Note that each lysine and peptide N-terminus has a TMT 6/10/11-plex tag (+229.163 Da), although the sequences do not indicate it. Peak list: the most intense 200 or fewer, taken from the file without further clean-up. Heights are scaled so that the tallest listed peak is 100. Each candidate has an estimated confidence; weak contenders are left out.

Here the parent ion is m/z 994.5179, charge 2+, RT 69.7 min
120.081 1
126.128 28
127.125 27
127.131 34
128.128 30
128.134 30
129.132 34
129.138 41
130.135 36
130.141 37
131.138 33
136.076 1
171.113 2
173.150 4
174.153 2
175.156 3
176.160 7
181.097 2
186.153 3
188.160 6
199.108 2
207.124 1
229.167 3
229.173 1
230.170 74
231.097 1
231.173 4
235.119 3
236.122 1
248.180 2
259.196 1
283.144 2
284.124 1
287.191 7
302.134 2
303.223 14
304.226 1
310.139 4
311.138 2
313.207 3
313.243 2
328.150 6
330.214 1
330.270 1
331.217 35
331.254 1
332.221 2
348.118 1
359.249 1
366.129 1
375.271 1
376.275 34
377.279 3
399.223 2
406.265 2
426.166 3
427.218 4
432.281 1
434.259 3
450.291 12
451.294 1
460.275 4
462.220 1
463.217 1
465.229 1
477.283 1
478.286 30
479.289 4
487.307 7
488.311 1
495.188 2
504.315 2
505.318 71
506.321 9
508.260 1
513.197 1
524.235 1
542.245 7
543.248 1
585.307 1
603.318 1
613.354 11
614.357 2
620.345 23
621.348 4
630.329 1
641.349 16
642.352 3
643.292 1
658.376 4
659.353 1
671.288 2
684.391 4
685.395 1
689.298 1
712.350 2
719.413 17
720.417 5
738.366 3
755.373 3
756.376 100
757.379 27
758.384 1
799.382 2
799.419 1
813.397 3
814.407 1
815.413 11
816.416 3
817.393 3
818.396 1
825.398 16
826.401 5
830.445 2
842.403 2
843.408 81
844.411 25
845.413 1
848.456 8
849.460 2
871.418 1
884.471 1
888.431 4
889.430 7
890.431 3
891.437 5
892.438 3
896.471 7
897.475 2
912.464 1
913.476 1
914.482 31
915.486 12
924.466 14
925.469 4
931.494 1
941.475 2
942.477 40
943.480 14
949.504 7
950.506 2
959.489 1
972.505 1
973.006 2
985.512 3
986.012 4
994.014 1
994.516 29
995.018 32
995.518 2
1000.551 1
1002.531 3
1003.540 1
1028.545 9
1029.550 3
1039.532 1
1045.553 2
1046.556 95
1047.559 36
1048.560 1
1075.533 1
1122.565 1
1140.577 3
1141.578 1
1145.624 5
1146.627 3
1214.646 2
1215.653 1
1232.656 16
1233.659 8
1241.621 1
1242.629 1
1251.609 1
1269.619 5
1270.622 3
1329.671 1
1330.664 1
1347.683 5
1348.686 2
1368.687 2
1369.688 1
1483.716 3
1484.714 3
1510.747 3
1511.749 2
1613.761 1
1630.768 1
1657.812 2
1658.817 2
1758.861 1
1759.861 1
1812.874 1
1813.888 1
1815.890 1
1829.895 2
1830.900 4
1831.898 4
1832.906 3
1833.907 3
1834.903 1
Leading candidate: TFYDSVPTEVDEK
Certainty: 0.99
Runners-up: none
PTMs: only the fixed ones; Formula: C84[13C]8H140N16[15N]2O30; Monoisotopic mass: 1987.0192 Da; Precursor error: +1.0 ppm; Cleavages seen: 12 of 12; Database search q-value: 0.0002; Precursor neutral mass: 1987.021 Da
Peak labels: 376.275 is y1 +K | 505.318 is y2 +E | 620.345 is y3 +D | 719.413 is y4 +V | 848.456 is y5 +E | 949.504 is y6 +T | 1046.556 is y7 +P | 1145.624 is y8 +V | 1232.656 is y9 +S | 1347.683 is y10 +D | 1510.747 is y11 +Y | 1657.812 is y12 +F | 331.217 is b1 +T | 478.286 is b2 +F | 641.349 is b3 +Y | 756.376 is b4 +D | 843.408 is b5 +S | 942.477 is b6 +V | 1039.532 is b7 +P | 1140.577 is b8 +T | 1269.619 is b9 +E | 1368.687 is b10 +V | 1483.716 is b11 +D | 359.249 is y1-NH3 | 487.307 is y2-H2O | 603.318 is y3-NH3 | 830.445 is y5-H2O | 931.494 is y6-H2O | 1028.545 is y7-H2O | 1214.646 is y9-H2O | 1329.671 is y10-H2O | 1330.664 is y10-NH3 | 460.275 is b2-H2O | 738.366 is b4-H2O | 825.398 is b5-H2O | 924.466 is b6-H2O | 1122.565 is b8-H2O | 1251.609 is b9-H2O | 303.223 is a1 | 450.291 is a2 | 613.354 is a3 | 815.413 is a5 | 914.482 is a6 | 1241.621 is a9 | 985.512 is precursor-H2O++ | 994.516 is precursor++ | 171.113 is int(PT-CO) | 181.097 is int(PT-H2O) | 199.108 is int(PT) | 231.097 is int(TE) | 283.144 is int(FY-CO) | 284.124 is int(DSV-H2O) | 302.134 is int(DSV) | 310.139 is int(PTE-H2O) | 311.138 is int(FY) | 328.150 is int(PTE) | 348.118 is int(YDS-H2O) | 366.129 is int(YDS) | 426.166 is int(FYD) | 427.218 is int(VPTE) | 513.197 is int(FYDS) | 542.245 is int(PTEVD) | 671.288 is int(PTEVDE) | 120.081 is imm(F) | 136.076 is imm(Y) | 230.170 is intact tag | 126.128 is tag reporter | 127.125 is tag reporter | 127.131 is tag reporter | 128.128 is tag reporter | 128.134 is tag reporter | 129.132 is tag reporter | 129.138 is tag reporter | 130.135 is tag reporter | 130.141 is tag reporter | 131.138 is tag reporter | 231.173 is intact tag isotope | 304.226 is a1 isotope | 332.221 is b1 isotope | 377.279 is y1 isotope | 451.294 is a2 isotope | 479.289 is b2 isotope | 488.311 is y2-H2O isotope | 506.321 is y2 isotope | 543.248 is int(PTEVD) isotope | 614.357 is a3 isotope | 621.348 is y3 isotope | 642.352 is b3 isotope | 720.417 is y4 isotope | 757.379 is b4 isotope | 758.384 is b4 2nd isotope | 816.416 is a5 isotope | 826.401 is b5-H2O isotope | 844.411 is b5 isotope | 845.413 is b5 2nd isotope | 849.460 is y5 isotope | 915.486 is a6 isotope | 925.469 is b6-H2O isotope | 943.480 is b6 isotope | 950.506 is y6 isotope | 986.012 is precursor-H2O++ isotope | 995.018 is precursor++ isotope | 995.518 is precursor++ 2nd isotope | 1029.550 is y7-H2O isotope | 1047.559 is y7 isotope | 1048.560 is y7 2nd isotope | 1141.578 is b8 isotope | 1146.627 is y8 isotope | 1215.653 is y9-H2O isotope | 1233.659 is y9 isotope | 1242.629 is a9 isotope | 1270.622 is b9 isotope | 1348.686 is y10 isotope | 1369.688 is b10 isotope | 1484.714 is b11 isotope | 1511.749 is y11 isotope | 1658.817 is y12 isotope

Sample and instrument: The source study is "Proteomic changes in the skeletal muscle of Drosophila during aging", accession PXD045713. The analysed material came from Drosophila melanogaster. Experimental condition: run type: fraction series; strain: w1118; material: thorax (skeletal muscle), male; mixed conditions: age 1 week and 8 weeks; fraction: 10. The peptides result from digestion with trypsin. Note that the data were acquired on Orbitrap Fusion with HCD fragmentation.